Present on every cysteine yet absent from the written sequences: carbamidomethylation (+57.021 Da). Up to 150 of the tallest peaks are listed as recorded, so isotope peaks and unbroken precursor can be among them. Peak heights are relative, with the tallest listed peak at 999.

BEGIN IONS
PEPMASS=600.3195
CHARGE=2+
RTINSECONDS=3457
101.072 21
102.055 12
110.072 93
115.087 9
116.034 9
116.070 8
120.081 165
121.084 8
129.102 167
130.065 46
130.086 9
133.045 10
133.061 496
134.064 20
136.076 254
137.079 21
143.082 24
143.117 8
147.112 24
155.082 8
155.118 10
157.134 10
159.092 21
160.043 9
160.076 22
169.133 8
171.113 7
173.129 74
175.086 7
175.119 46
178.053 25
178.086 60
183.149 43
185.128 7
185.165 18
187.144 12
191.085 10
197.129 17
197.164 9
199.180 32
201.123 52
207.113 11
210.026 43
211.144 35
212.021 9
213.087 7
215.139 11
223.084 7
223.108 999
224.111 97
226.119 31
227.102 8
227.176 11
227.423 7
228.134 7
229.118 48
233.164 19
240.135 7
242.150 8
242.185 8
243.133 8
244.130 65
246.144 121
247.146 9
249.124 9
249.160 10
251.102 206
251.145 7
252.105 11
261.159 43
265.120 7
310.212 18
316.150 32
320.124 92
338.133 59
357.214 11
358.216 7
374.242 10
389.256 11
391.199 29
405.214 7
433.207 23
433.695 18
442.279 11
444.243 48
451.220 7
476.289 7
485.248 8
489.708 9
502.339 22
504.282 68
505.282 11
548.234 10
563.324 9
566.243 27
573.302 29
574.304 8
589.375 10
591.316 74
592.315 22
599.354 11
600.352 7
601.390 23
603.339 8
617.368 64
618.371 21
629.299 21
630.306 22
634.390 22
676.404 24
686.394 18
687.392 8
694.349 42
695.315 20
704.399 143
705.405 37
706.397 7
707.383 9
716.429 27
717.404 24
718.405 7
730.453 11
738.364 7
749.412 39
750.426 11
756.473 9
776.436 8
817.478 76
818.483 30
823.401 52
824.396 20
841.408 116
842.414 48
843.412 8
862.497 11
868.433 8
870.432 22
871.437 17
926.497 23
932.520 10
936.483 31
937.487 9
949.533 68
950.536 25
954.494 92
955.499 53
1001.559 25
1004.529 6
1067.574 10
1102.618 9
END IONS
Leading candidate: SYSLDKFIIN
ID confidence: almost certain, 99%
Other contenders: -
Elemental formula: C56H86N12O17; Calculated mass: 1198.6234 Da; Cleavages seen: 8 of 9; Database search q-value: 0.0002; Protein: 11-beta-hydroxysteroid dehydrogenase 1 (HSD11B1, A0ABI7W8E6); Protein's organism: Felis catus; Measured neutral mass: 1198.624 Da; Order not fixed by the main ion series: S1-Y2
Matched peaks: 133.061 = y1; 246.144 = y2; 634.390 = y5; 749.412 = y6; 862.497 = y7; 949.533 = y8; 251.102 = b2; 338.133 = b3; 451.220 = b4; 566.243 = b5; 694.349 = b6; 841.408 = b7; 954.494 = b8; 1067.574 = b9; 116.034 = y1-NH3; 228.134 = y2-H2O; 229.118 = y2-NH3; 617.368 = y5-NH3; 932.520 = y8-NH3; 320.124 = b3-H2O; 433.207 = b4-H2O; 548.234 = b5-H2O; 823.401 = b7-H2O; 936.483 = b8-H2O; 223.108 = a2; 926.497 = a8; 591.316 = precursor-H2O²⁺; 173.129 = int(SL-CO); 199.180 = int(II-CO); 201.123 = int(SL); 227.176 = int(II); 233.164 = int(FI-CO); 244.130 = int(DK); 261.159 = int(FI); 316.150 = int(SLD); 357.214 = int(LDK); 374.242 = int(FII); 389.256 = int(KFI); 391.199 = int(DKF); 444.243 = int(SLDK); 502.339 = int(KFII); 504.282 = int(LDKF); 120.081 = F immonium; 136.076 = Y immonium; 121.084 = F immonium M+1; 134.064 = y1 M+1; 137.079 = Y immonium M+1; 224.111 = a2 M+1; 247.146 = y2 M+1; 252.105 = b2 M+1; 505.282 = int(LDKF) M+1; 618.371 = y5-NH3 M+1; 842.414 = b7 M+1; 843.412 = b7 M+2; 937.487 = b8-H2O M+1; 950.536 = y8 M+1; 955.499 = b8 M+1

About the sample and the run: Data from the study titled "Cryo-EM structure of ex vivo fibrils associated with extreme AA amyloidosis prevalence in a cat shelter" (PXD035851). The sample under study is from Felis catus. Recorded for this sample: strain: domestic short hair; material: kidney; health: AA amyloidosis with renal failure; setting: animal shelter. Protease for the digest: trypsin. The spectra come from Q Exactive, and fragmentation was by HCD.